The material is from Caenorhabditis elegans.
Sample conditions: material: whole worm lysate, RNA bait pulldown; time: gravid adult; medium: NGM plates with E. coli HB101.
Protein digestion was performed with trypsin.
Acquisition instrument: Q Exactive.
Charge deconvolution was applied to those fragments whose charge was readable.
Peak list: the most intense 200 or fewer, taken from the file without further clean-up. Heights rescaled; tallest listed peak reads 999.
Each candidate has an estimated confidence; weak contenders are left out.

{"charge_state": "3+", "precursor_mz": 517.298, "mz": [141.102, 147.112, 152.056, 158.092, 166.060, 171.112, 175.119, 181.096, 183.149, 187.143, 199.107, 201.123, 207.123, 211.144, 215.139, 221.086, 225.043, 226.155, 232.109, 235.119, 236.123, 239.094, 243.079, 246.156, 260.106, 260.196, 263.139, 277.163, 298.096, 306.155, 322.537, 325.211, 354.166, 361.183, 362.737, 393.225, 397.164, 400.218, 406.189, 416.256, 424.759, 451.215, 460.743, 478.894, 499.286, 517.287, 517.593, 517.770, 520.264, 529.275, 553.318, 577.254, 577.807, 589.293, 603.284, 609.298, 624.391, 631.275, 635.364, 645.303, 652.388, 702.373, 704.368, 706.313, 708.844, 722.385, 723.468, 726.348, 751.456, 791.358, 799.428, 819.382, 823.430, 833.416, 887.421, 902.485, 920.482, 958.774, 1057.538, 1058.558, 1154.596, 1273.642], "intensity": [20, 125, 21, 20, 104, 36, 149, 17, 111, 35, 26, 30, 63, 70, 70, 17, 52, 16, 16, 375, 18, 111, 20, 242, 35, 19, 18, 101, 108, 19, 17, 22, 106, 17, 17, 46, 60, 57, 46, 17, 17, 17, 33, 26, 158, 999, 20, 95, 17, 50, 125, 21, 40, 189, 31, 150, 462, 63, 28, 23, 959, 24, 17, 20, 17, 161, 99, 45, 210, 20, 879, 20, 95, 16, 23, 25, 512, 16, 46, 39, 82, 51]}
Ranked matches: {"K(cam)RPNVVPIVEDAR": "weak, 60%", "(cam)-KRPNVVPIVEDAR": "very weak, 5%"}
What each peak is, assuming the first: b5 652.388, y7 799.428, a5 624.391, y2 246.156, b6 751.456, y5 589.293, y9^2 499.286, y1 175.119, b4 553.318, internal-PI-CO 183.149, b4^2 277.163, internal-PI 211.144, y7^2 400.218, b5-NH3 635.364, y6 702.373, y1-NH3 158.092, y3 361.183, y3^2 181.096, b7^2 424.759